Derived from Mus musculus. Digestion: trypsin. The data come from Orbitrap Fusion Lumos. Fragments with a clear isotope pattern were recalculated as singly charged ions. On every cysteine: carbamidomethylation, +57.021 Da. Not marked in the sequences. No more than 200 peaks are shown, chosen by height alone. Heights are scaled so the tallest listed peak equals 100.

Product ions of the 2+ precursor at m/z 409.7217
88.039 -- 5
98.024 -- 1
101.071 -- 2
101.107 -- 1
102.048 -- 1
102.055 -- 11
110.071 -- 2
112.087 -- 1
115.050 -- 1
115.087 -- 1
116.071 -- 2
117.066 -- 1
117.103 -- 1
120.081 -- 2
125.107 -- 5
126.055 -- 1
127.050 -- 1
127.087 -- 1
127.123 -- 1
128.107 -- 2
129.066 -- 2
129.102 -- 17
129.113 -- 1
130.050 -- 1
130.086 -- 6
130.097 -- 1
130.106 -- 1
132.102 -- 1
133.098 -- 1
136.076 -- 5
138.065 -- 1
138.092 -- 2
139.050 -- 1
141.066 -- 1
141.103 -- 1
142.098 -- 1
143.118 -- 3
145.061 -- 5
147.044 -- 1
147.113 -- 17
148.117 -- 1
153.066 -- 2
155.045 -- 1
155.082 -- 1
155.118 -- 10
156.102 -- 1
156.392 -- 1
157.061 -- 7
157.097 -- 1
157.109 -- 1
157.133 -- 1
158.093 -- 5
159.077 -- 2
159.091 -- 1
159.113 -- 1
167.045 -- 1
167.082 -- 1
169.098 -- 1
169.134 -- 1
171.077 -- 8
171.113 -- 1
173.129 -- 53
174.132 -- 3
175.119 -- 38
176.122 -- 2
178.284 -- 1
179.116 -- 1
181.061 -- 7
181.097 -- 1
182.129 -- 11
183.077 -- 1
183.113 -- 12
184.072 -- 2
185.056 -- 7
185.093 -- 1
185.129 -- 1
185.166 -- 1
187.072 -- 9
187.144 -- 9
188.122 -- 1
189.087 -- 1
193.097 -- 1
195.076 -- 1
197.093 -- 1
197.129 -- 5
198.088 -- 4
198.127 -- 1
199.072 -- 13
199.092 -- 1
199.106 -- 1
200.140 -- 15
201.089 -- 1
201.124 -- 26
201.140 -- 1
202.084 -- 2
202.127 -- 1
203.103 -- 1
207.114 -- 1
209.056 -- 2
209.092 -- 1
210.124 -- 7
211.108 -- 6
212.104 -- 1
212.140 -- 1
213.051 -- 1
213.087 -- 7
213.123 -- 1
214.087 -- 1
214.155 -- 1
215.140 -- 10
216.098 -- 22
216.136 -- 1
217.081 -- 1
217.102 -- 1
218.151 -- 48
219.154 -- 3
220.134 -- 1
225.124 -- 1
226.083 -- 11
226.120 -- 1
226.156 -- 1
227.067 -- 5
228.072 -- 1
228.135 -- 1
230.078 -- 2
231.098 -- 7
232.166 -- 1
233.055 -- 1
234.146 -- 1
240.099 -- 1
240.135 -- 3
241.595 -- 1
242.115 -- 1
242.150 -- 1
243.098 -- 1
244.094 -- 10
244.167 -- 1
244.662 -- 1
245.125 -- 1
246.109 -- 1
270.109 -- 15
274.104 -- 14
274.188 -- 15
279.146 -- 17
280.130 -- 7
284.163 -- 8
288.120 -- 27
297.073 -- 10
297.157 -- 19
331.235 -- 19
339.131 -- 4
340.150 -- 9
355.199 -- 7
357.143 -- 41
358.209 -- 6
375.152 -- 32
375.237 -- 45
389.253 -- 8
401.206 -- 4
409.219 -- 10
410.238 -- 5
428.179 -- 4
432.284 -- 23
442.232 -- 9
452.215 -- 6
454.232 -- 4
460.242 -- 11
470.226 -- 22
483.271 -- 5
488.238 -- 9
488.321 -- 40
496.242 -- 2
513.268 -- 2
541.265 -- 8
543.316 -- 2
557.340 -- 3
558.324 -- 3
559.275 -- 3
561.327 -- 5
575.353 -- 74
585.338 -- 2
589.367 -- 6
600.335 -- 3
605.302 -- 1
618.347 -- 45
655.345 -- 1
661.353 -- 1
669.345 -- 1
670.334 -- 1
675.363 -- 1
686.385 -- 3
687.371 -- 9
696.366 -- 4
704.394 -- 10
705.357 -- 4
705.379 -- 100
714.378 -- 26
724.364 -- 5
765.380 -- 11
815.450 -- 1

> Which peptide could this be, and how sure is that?
NESLTVR - 99%

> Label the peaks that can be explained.
102.055 = immonium E, 112.087 = immonium R-17, 129.113 = immonium R, 157.109 = y1-18, 158.093 = y1-17, 175.119 = y1, 176.122 = y1 isotope, 216.098 = a2, 217.102 = a2 isotope, 226.083 = b2-18, 227.067 = b2-17, 228.072 = b2-17 isotope, 244.094 = b2, 244.662 = y4^2+, 274.188 = y2, 358.209 = y3-17, 375.237 = y3, 401.206 = precursor-17^2+, 488.321 = y4, 557.340 = y5-18, 558.324 = y5-17, 575.353 = y5, 686.385 = y6-18, 687.371 = y6-17, 704.394 = y6